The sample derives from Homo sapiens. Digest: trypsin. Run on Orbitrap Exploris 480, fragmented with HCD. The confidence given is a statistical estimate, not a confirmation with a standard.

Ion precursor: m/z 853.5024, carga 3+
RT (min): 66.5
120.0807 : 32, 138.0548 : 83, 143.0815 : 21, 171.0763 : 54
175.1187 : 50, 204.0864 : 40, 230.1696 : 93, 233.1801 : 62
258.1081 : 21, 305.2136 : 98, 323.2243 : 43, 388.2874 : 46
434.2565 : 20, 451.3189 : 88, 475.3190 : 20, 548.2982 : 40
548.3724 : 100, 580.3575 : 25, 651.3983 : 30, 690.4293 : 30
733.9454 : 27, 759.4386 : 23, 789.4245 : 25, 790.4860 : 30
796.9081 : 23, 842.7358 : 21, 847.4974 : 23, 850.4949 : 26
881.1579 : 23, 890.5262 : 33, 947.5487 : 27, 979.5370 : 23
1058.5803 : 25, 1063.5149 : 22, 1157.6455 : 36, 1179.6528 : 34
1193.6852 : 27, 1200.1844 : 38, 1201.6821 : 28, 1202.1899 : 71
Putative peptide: (+304.21)-TVTNNLK(+304.21)SLEAQAEK(+304.21)
Posterior probability: 0.99
Not ruled out: none close
Modified residues: a TMTpro tag on the N-terminus, a TMTpro tag on K7 and a TMTpro tag on K15
Explained peaks: [(305.2136, "cleaved tag"), (451.3189, "y1"), (1179.6528, "y8"), (890.5262, "b11^2"), (651.3983, "y3"), (690.4293, "b7^2"), (790.4860, "b9^2"), (733.9454, "b8^2"), (947.5487, "b6"), (850.4949, "y5"), (580.3575, "y2"), (979.5370, "y6"), (847.4974, "p-18^3")]